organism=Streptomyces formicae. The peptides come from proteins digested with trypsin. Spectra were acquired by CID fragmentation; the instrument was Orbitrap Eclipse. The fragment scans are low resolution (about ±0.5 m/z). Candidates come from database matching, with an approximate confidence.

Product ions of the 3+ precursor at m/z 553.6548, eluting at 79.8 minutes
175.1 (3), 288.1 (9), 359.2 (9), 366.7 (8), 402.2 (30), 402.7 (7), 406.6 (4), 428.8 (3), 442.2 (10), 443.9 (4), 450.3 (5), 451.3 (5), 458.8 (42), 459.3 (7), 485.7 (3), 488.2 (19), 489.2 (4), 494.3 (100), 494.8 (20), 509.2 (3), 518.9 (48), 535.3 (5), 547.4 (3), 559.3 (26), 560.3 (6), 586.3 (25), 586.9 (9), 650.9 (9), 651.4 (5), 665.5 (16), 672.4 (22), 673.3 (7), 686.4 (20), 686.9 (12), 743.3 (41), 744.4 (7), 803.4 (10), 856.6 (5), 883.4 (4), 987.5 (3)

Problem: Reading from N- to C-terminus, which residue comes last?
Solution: Arginine (R).

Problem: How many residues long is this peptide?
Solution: The peptide is 13 residues long.

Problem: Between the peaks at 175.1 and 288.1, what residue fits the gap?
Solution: The peaks are 113.0 apart, matching leucine or isoleucine (L/I) with residue mass 113.1.

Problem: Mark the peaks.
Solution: 175.1 (y1 +R), 288.1 (y2 +L), 359.2 (y3 +A), 488.2 (y4 +E), 559.3 (y5 +A), 672.4 (y6 +L), 743.3 (y7 +A), 856.6 (y8 +L), 428.8 (y8^2), 547.4 (b2 +(+304.21)-QN), 803.4 (b5 +ANA), 402.2 (b5^2), 458.8 (b6^2 +L), 987.5 (b7 +A), 494.3 (b7^2), 586.3 (b9^2 +LA), 650.9 (b10^2 +E), 686.4 (b11^2 +A), 489.2 (y4 isotope), 560.3 (y5 isotope), 673.3 (y6 isotope), 744.4 (y7 isotope)

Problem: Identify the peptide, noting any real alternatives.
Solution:
1. (+304.21)-QNANALALAEALR, 99%

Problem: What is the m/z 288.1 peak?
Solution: Peak at m/z 288.1, assigned y2: the last 2 residues (LR), charge 1+.